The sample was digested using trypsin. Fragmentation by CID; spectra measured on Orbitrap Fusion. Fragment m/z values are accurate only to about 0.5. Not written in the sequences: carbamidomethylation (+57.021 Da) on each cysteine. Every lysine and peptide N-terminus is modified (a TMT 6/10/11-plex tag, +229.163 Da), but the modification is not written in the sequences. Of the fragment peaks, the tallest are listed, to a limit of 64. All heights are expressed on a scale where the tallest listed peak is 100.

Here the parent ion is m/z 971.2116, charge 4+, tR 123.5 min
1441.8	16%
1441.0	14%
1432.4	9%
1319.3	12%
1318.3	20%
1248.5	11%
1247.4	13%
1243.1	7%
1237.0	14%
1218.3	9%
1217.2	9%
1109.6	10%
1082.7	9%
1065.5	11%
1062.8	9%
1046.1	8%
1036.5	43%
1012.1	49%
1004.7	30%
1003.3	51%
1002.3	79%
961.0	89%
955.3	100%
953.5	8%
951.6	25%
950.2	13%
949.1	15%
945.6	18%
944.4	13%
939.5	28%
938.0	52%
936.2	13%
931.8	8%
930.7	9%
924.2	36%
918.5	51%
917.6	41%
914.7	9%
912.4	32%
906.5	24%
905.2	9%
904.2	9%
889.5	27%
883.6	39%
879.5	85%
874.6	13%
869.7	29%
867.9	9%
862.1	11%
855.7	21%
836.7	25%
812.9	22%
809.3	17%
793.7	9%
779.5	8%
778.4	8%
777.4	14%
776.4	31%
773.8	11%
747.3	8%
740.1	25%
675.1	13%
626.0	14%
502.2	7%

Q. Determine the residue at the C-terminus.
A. Arginine, written R.

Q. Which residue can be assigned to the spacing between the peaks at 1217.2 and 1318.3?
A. The two peaks differ by 101.1; this matches threonine (T), residue mass 101.0.

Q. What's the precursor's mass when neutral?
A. Applying (m/z − 1.00728) × 4 yields 3880.817 Da.

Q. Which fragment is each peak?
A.
502.2 → y9 2+
740.1 → b14 3+
747.3 → b4
776.4 → y7
777.4 → y7 M+1
812.9 → b9 2+
862.1 → b5
930.7 → y17 2+
938.0 → b11 2+
961.0 → b20 3+
1002.3 → y9
1003.3 → y9 M+1
1004.7 → y18 2+
1046.1 → y25 3+
1109.6 → b14 2+
1217.2 → y11
1318.3 → y12
1319.3 → y12 M+1
1441.0 → b20 2+

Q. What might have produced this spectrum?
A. ELCDDEKEFIHFPVCEGTSQPEPSCSAVR 99%

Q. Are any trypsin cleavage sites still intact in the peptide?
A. The peptide has 1, after K7.

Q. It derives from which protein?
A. Myb/SANT-like DNA-binding domain-containing protein 3 (MSANTD3, Q96H12), residues 148 to 176.